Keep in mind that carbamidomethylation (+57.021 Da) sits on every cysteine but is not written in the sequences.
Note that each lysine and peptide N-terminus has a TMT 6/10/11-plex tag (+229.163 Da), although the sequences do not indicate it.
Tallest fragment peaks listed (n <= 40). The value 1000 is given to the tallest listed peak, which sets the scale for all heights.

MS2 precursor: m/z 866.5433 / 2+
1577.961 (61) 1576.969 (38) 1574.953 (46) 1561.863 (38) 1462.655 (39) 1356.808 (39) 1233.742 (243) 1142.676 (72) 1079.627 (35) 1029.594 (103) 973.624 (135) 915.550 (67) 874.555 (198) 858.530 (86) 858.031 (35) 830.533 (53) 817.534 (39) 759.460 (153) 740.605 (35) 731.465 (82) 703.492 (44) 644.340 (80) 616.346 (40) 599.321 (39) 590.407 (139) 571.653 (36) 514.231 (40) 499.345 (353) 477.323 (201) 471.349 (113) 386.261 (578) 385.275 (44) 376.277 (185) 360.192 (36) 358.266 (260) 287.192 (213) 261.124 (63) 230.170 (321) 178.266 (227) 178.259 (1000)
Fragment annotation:
m/z 386.26: b2
m/z 499.35: b3
m/z 230.17: intact tag
m/z 358.27: a2
m/z 1233.74: y9
m/z 287.19: b1
m/z 477.32: y2
m/z 874.56: y6
m/z 376.28: y1
m/z 759.46: b5
m/z 590.41: y3
m/z 973.62: y7
m/z 471.35: a3
m/z 1029.59: b8
m/z 858.53: b6
m/z 731.47: a5
m/z 644.34: int(PYVGNL)
m/z 1142.68: b9
m/z 915.55: b7
m/z 261.12: int(PY)
m/z 830.53: a6
m/z 703.49: y4
m/z 1356.81: b11
m/z 817.53: y5
m/z 360.19: int(PYV)
m/z 858.03: p-NH3^2
Candidate peptides:
1) GVLPYVGNLITK - near certain
Chemical formula: C76[13C]8H140N16[15N]2O20 | Calculated mass: 1731.0700 Da | Explained intensity: 69% | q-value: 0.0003 | Neutral mass: 1731.072 Da | Residues whose order the peaks leave open: P4-Y5

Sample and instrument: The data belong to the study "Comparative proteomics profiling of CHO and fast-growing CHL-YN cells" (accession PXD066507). Derived from Cricetulus griseus. Sample conditions: tmt channels: CHO-K1-IgG cells, CHL-YN-IgG cells, lung tissue (triplicates); fraction: 23. Proteins were cut into peptides with trypsin. Setup: Orbitrap Fusion Lumos, HCD.